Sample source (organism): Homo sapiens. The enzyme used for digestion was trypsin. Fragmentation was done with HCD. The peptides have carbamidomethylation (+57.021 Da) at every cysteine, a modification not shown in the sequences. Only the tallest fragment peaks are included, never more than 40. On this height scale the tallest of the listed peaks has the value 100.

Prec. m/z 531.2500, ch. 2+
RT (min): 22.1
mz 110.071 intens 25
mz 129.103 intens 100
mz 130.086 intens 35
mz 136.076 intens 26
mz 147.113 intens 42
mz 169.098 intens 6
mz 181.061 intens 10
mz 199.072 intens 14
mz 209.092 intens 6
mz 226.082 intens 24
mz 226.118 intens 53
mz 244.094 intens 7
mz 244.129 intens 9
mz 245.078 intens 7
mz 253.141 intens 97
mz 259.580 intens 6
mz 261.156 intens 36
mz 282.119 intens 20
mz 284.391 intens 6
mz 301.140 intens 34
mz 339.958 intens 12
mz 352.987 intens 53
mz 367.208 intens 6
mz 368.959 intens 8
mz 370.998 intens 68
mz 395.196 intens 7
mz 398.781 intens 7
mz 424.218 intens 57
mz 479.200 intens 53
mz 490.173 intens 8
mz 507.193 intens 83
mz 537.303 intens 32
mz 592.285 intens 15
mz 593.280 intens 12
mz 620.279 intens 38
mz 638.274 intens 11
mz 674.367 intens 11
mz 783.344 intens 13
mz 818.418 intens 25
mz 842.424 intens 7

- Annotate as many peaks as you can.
  y1+	147.113
y2+	261.156
y3+	424.218
y4+	537.303
y5+	674.367
y7+	818.418
b2+	244.094
y1-H2O+	129.103
y1-NH3+	130.086
y2-NH3+	244.129
b2-H2O+	226.082
b5-H2O+	507.193
b6-H2O+	620.279
b7-H2O+	783.344
int(SGH)	282.119
H immonium	110.071
Y immonium	136.076

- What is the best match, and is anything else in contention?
  ENSGHIYNK [0.90]

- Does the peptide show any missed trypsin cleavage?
  No missed sites.

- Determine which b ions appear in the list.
  b2.

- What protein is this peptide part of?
  Transmembrane protein 9B (TMEM9B, Q9NQ34), residues 51 to 59.